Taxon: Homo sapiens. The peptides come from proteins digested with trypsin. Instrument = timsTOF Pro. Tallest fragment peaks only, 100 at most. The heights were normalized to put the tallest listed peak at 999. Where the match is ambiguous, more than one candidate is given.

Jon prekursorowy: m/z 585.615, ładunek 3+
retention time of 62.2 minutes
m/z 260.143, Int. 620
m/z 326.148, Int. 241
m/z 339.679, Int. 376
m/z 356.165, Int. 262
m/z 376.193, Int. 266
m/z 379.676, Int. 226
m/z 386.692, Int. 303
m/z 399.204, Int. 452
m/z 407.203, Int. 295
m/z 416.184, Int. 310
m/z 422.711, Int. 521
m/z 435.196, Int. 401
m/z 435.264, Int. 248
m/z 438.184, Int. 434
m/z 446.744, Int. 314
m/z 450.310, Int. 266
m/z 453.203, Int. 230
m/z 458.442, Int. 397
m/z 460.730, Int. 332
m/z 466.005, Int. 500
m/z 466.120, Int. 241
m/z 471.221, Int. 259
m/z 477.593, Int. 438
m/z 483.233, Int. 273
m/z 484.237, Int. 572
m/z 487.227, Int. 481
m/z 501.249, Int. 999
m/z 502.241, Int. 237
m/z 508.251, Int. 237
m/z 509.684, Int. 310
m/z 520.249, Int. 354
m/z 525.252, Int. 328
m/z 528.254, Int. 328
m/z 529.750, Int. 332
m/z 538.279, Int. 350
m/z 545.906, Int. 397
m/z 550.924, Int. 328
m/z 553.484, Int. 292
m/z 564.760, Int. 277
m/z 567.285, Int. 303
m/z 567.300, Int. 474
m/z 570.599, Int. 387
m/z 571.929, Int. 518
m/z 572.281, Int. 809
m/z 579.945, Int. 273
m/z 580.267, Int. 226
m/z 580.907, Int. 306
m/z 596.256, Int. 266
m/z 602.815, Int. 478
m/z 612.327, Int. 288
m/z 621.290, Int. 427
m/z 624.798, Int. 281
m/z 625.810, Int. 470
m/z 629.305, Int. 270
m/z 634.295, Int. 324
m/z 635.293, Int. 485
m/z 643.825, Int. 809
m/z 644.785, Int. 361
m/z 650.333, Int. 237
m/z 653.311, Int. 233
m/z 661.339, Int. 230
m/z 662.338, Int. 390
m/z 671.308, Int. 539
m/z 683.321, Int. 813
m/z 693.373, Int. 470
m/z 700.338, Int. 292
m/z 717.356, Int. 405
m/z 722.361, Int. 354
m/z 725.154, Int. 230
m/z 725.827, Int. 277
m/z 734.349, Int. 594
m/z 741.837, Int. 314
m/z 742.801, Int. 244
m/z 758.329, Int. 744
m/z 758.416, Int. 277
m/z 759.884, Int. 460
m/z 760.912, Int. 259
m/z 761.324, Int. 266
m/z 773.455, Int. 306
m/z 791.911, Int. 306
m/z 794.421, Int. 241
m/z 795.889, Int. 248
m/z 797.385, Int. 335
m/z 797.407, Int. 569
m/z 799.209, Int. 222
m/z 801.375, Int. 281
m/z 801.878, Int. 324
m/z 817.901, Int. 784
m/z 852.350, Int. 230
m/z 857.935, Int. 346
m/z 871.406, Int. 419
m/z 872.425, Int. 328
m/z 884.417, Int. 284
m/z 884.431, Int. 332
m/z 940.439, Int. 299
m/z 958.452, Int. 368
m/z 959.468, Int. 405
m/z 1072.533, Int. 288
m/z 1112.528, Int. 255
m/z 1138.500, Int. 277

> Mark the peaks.
  501.249 y4
  572.281 y5
  700.338 y6
  797.385 y7
  399.204 y7++
  884.431 y8
  1112.528 y10
  734.349 y13++
  758.329 b6
  871.406 b7
  958.452 b8
  528.254 b9++
  483.233 y4-H2O
  683.321 y6-NH3
  725.827 y13-NH3++
  940.439 b8-H2O
  260.143 a2
  579.945 p-NH3+++
  407.203 int(APTH)

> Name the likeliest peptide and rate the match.
* C[+71.0371]LAFHDISPQAPTHF (99%)

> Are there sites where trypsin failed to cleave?
No site was missed.

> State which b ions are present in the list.
b6, b7, b8 and b9.

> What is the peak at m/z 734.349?
The peak at m/z 734.349 comes from y13++, that is, the last 13 residues (AFHDISPQAPTHF), charge 2+.

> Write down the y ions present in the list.
y4, y5, y6, y7, y8, y10 and y13.